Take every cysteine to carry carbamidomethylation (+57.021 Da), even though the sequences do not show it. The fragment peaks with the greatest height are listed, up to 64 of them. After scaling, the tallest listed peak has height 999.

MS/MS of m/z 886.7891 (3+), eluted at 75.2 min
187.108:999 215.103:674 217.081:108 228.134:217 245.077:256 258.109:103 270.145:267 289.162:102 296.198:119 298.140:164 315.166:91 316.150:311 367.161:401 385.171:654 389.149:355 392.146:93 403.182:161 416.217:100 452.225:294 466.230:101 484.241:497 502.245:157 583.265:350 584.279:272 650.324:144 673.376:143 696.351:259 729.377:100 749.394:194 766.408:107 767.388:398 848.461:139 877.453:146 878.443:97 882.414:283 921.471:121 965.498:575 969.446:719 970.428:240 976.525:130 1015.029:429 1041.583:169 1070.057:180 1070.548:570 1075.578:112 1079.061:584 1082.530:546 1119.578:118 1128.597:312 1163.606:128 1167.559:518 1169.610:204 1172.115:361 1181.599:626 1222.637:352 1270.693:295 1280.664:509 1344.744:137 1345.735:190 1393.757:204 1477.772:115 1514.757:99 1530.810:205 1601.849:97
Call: DVTSVQVAQEAHLVVLSDALMYNR
Est. probability: 99%
PTMs: none
Calculated mass: 2657.3483 Da
Mass error: -1.1 ppm
Share of listed intensity explained: 69%
Bonds covered: 19 of 23
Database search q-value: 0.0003
Protein match: Fatty acid synthase (PSYICH_LOCUS15116, A0A9P0DBQ1)
Residues: 1223-1246
Organism: Psylliodes chrysocephalus
Order taken from the database: D1-V2, A8-E10, N23-R24
Explained peaks: a2 = 187.108, b2 = 215.103, VQ internal = 228.134, QE internal = 258.109, y2 = 289.162, b3-H2O = 298.140, SVQ internal = 315.166, b3 = 316.150, b4-H2O = 385.171, b4 = 403.182, TSVQ internal = 416.217, y3 = 452.225, b5-H2O = 484.241, y4 = 583.265, y5 = 696.351, b7 = 729.377, y6 = 767.388, y7 = 882.414, y16-NH3++ = 921.471, y17++ = 965.498, y8 = 969.446, y18++ = 1015.029, y19-H2O++ = 1070.057, y19-NH3++ = 1070.548, y19++ = 1079.061, y9 = 1082.530, y20++ = 1128.597, y21++ = 1172.115, y10 = 1181.599, y22++ = 1222.637, y11 = 1280.664, y12 = 1393.757, b14 = 1477.772, y13 = 1530.810, y14 = 1601.849

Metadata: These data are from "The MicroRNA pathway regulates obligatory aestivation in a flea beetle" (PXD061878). The origin of the sample is Psylliodes chrysocephalus. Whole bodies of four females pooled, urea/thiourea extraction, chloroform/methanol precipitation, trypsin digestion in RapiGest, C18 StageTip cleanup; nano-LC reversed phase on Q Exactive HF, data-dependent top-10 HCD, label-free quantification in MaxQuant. Sample conditions: material: whole body, adult females (pool of 4). The protease here was trypsin. The experiment used HCD for fragmentation.